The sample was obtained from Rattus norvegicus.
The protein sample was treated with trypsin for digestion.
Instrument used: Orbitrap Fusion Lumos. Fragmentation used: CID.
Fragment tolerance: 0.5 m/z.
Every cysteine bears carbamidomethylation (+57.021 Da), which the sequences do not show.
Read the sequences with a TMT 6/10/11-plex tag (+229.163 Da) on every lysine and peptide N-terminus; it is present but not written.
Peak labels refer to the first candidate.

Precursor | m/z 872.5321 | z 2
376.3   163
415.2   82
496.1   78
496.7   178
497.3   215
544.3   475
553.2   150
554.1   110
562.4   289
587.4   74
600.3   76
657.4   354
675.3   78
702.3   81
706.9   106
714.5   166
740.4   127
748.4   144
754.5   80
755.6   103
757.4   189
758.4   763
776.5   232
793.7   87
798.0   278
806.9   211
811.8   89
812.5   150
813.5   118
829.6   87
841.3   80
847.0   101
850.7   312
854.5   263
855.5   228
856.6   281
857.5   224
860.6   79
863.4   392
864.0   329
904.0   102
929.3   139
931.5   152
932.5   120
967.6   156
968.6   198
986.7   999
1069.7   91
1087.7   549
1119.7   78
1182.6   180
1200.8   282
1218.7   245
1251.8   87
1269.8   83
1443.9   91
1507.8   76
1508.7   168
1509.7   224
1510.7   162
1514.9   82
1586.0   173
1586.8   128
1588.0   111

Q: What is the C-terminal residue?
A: That is lysine (K).

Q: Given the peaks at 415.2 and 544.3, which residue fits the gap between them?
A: That is a gap of 129.1, so it matches glutamate (E) (residue mass 129.0).

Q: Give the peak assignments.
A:
* 376.3 = y1
* 562.4 = y3
* 675.3 = y4
* 776.5 = y5
* 986.7 = y7
* 1087.7 = y8
* 1200.8 = y9
* 1443.9 = y11
* 415.2 = b2
* 544.3 = b3
* 657.4 = b4
* 758.4 = b5
* 968.6 = b7
* 1069.7 = b8
* 1182.6 = b9
* 1269.8 = b10
* 740.4 = b5-H2O
* 1251.8 = b10-H2O
* 863.4 = precursor-H2O²⁺

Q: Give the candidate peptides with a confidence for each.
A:
  ANEITPITISVK | 99%

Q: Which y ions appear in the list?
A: y1, y3, y4, y5, y7, y8, y9 and y11.

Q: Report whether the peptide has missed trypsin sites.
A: No site was missed.